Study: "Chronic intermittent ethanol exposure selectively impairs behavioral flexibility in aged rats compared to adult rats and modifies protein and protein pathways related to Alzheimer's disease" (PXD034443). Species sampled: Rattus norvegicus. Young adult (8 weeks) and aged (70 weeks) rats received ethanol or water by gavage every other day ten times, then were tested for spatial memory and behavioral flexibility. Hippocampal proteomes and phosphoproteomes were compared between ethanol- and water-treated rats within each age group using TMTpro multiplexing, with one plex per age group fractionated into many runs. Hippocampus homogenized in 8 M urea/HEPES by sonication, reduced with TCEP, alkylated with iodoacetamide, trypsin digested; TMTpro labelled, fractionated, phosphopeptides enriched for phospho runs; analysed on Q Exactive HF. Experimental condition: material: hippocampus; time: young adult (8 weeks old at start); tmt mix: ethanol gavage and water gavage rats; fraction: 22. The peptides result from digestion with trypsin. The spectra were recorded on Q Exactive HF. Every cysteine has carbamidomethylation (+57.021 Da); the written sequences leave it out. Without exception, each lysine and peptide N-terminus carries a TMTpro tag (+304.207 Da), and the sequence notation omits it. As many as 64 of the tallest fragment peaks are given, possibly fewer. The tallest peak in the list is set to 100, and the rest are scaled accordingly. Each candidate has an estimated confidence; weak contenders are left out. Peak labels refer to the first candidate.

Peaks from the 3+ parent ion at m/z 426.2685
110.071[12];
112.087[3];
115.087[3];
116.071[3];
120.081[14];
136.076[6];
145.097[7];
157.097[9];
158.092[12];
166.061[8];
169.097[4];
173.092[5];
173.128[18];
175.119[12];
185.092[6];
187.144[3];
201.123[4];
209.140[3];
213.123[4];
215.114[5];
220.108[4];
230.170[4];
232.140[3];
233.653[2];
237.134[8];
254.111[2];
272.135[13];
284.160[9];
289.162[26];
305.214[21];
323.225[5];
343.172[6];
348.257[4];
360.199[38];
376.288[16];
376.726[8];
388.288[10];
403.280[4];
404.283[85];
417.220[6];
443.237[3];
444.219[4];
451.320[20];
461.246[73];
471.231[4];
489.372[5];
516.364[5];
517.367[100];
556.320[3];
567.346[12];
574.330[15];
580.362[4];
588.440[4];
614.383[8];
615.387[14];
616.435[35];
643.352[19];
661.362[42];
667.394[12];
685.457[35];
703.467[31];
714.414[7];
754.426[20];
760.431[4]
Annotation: {"112.087": "Imm-R-NH3", "145.097": "int TA-CO", "158.092": "y1-NH3+", "173.092": "int TA", "173.128": "int SL-CO", "175.119": "y1+", "201.123": "int SL", "215.114": "y2-NH3+", "232.140": "y2+", "272.135": "y3-NH3+", "289.162": "y3+", "305.214": "tag ion", "343.172": "y4-NH3+", "360.199": "y4+", "376.288": "a1+", "404.283": "b1+", "443.237": "y5-H2O+", "444.219": "y5-NH3+", "461.246": "y5+", "489.372": "a2+", "517.367": "b2+", "556.320": "y6-H2O+", "574.330": "y6+", "588.440": "a3+", "616.435": "b3+", "643.352": "y7-H2O+", "661.362": "y7+", "685.457": "b4-H2O+", "703.467": "b4+", "760.431": "y8+"}
ID: VLVSLTAGGR (0.99)
Modifications: only the fixed ones
Formula: C50[13C]7H102N14[15N]2O16
Theoretical neutral mass: 1275.7835 Da
Matched intensity: 72%
Cleavages seen: 9 of 9
Measured neutral mass: 1275.784 Da
Residues whose order the peaks leave open: none